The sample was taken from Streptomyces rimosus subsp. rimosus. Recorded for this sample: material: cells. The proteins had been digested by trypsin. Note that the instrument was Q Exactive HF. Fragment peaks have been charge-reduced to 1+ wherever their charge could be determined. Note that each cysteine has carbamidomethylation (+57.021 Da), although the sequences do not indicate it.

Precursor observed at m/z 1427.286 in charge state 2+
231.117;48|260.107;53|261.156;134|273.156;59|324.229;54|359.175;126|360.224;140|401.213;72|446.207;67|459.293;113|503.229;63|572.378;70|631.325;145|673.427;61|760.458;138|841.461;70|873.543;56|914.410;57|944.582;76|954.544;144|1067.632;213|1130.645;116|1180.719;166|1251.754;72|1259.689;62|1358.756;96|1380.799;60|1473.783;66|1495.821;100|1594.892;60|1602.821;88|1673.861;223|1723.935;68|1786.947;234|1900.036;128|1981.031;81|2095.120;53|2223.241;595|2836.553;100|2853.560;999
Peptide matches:
1) VMQSGKPLLIIAEDVEGEALSTLVVNK - 99%
Monoisotopic mass: 2852.5569 Da | Bond coverage: 22 of 26 | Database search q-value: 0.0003 | Protein match: Chaperonin GroEL (groL1, A0ABY3Z162) | Position in protein: 238-264 | Observed mass: 2852.557 Da | Stretches of unproven order: V1-M2, P7-L8, G17-E18, N26-K27
Explained peaks: 2853.560 is prec; 2223.241 is y21; 1786.947 is y17; 1673.861 is y16; 1067.632 is b10; 1180.719 is b11; 631.325 is b6; 954.544 is b9; 360.224 is y3; 760.458 is y7; 261.156 is y2; 1900.036 is y18; 359.175 is b3; 1130.645 is y11; 459.293 is y4; 1495.821 is b14; 1358.756 is y13; 1602.821 is y15; 1981.031 is b19; 944.582 is y9; 401.213 is QSGK internal; 1251.754 is b12; 572.378 is y5; 841.461 is b8; 1723.935 is b16; 446.207 is b4; 1473.783 is y14; 503.229 is b5; 1259.689 is y12; 673.427 is y6; 1594.892 is b15; 1380.799 is b13; 273.156 is SGK internal; 873.543 is y8; 324.229 is PLL internal; 260.107 is MQ internal; 231.117 is b2